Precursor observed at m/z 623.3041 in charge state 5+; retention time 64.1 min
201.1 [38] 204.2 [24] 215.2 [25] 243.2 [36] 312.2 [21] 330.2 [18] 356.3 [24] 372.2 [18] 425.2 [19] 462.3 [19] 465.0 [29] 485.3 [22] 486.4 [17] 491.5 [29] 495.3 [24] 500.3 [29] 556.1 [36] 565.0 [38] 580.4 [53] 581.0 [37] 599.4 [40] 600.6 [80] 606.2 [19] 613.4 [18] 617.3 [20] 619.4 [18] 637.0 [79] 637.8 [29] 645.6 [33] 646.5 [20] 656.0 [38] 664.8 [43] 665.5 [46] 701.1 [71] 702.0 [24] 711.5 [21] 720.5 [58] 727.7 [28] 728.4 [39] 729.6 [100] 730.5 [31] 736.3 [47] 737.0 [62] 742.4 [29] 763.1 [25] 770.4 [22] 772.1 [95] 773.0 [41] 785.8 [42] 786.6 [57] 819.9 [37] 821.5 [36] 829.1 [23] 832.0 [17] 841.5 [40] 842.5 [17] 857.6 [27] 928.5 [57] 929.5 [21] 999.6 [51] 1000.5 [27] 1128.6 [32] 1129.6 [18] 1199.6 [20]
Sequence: KQVEQEKC(+57.02)ELQAALEEAEASLEHEEGK
ID confidence: 0.50
Competing matches: KQVEQEKC(+57.02)EIQAALEEAEASLEHEEGK 0.50
I/L variants: identical fragment masses.
Observed mass: 3111.484 Da
Annotated peaks for the leading candidate: 204.2 -> y(2); 243.2 -> b(4) 2+; 356.3 -> b(3); 462.3 -> y(4); 465.0 -> y(8) 2+; 485.3 -> b(4); 500.3 -> y(9) 2+; 565.0 -> y(10) 2+; 580.4 -> b(9) 2+; 599.4 -> y(5); 600.6 -> y(11) 2+; 613.4 -> b(5); 637.0 -> b(10) 2+; 701.1 -> b(11) 2+; 728.4 -> y(6); 729.6 -> y(13) 2+; 736.3 -> b(12) 2+; 742.4 -> b(6); 763.1 -> b(13)-H2O 2+; 772.1 -> b(13) 2+; 785.8 -> y(14) 2+; 821.5 -> y(15) 2+; 841.5 -> y(7); 842.5 -> y(7) isotope; 928.5 -> y(8); 929.5 -> y(8) isotope; 999.6 -> y(9); 1000.5 -> y(9) isotope; 1128.6 -> y(10); 1129.6 -> y(10) isotope; 1199.6 -> y(11)

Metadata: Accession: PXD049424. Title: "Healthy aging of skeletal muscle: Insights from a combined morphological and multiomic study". The biological source of the sample is Homo sapiens. The sample: material: skeletal muscle biopsy; clinical group: healthy (no neuromuscular disorder); extract: whole tissue protein lysate, tryptic digest. Digested with trypsin. Instrument: Orbitrap Fusion Lumos, HCD. Fragments were measured at unit resolution, so match them within 0.5 m/z.